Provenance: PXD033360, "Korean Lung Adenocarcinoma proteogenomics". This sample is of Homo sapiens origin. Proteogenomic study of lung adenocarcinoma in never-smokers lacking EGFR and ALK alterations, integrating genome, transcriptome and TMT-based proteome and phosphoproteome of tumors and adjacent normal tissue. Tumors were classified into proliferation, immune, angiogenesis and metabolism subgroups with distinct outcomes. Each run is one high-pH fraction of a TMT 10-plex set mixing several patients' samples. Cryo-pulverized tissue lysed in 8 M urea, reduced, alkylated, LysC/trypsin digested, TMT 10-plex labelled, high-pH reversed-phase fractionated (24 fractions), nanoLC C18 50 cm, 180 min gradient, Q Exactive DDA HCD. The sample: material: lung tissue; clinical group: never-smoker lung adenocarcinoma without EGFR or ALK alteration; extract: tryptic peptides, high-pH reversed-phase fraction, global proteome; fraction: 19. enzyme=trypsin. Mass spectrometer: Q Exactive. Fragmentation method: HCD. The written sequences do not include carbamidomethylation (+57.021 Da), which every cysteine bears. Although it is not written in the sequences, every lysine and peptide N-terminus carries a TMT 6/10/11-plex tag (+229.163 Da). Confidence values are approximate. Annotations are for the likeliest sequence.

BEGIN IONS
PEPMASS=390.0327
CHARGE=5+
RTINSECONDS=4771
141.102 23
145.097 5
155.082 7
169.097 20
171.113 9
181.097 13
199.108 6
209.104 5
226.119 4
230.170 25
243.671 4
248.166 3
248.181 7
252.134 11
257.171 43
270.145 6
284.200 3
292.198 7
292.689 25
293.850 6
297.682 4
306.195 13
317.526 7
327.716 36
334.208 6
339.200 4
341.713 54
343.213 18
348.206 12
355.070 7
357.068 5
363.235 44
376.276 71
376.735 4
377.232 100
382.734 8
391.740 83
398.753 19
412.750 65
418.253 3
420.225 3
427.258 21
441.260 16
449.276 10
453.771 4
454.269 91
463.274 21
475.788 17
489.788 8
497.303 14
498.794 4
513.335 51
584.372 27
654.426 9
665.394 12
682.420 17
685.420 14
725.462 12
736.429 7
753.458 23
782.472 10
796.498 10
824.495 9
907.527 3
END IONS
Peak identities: {"y1 +K": 376.28, "y2 +H": 513.34, "y2++": 257.17, "y3 +A": 584.37, "y3++": 292.69, "y4 +T": 685.42, "y4++": 343.21, "y5 +P": 782.47, "y5++": 391.74, "y6++ +A": 427.26, "y7++ +P": 475.79, "y7+++": 317.53, "b4++": 306.20, "b5 +A": 682.42, "b5++": 341.71, "b6 +A": 753.46, "b6++": 377.23, "b7 +A": 824.50, "b7++": 412.75, "b8++ +T": 463.27, "b9++ +A": 498.79, "y4-H2O++": 334.21, "y5-H2O++": 382.73, "y6-H2O++": 418.25, "b3-NH3": 497.30, "b4-NH3++": 297.68, "b5-NH3": 665.39, "b6-NH3": 736.43, "b8-H2O": 907.53, "b8-H2O++": 454.27, "b9-H2O++": 489.79, "a5": 654.43, "a6": 725.46, "a7": 796.50, "AP-CO internal": 141.10, "AP internal": 169.10, "PT-CO internal": 171.11, "PT-H2O internal": 181.10, "PT internal": 199.11, "AH internal": 209.10, "GAP internal": 226.12, "TAP-H2O internal": 252.13, "TAP internal": 270.15, "intact tag": 230.17}
Candidates, best first:
1) RGAPAAATAPAPTAHK (99%)
Modifications: only the fixed ones
Elemental formula: C80[13C]8H146N24[15N]2O23
Mass error: +0.4 ppm
Share of listed intensity explained: 83%
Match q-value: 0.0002
Protein: Histone H1.10 (H1-10, Q92522)
Position in protein: 128-143
Taxon: Homo sapiens
Residues the ladder does not order: R1-P4